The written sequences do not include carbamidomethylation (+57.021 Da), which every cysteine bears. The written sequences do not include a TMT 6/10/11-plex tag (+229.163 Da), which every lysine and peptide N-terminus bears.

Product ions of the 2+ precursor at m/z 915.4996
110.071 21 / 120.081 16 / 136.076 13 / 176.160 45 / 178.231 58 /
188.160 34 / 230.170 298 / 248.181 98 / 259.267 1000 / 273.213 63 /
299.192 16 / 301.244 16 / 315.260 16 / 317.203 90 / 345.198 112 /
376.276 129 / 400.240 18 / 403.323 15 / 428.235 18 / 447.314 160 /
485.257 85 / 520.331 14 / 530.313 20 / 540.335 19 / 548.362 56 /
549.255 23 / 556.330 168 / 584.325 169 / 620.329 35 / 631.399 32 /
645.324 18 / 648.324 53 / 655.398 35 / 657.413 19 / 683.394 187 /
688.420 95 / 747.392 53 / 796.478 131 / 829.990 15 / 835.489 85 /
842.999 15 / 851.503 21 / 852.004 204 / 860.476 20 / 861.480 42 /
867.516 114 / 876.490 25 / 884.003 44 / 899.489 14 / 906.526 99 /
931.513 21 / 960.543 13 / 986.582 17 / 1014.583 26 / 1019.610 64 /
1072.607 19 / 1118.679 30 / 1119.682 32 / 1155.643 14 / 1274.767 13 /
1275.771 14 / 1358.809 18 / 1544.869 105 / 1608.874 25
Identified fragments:
  120.081 imm. F
  230.170 cleaved tag
  317.203 a1
  345.198 b1
  376.276 y1
  428.235 b2-CH4SO
  447.314 y2
  485.257 b3-CH4SO
  548.362 y3
  549.255 b3
  584.325 b4-CH4SO
  620.329 a4
  631.399 y4-CH4SO
  648.324 b4
  683.394 b5-CH4SO
  688.420 y5-CH4SO
  747.392 b5
  796.478 b6-CH4SO
  835.489 y6-CH4SO
  860.476 b6
  867.516 b7-CH4SO
  899.489 y6
  906.526 y7-CH4SO
  931.513 b7
  1014.583 b8-CH4SO
  1019.610 y8-CH4SO
  1118.679 y9-CH4SO
  1119.682 y9-CH4SO 13C
  1274.767 y11-CH4SO
  1275.771 y11-CH4SO 13C
Ranking:
1. DM[Oxidation]GVVLAFGM[Oxidation]TAK (99%)
Chemical formula: C75[13C]8H138N16[15N]2O23S2; Calculated monoisotopic mass: 1828.9833 Da; Mass error: +0.8 ppm; Share of listed intensity explained: 50%; Bonds covered: 9 of 12; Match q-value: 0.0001; Measured neutral mass: 1828.985 Da

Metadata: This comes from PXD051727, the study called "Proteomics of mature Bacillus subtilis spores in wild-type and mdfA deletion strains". In terms of species, the sample is from Bacillus subtilis PY79. Sample conditions: strain: PY79; material: mature spores; extract: high pH reversed-phase peptide fraction; fraction: 5. Digested with trypsin. The instrument used was Orbitrap Fusion.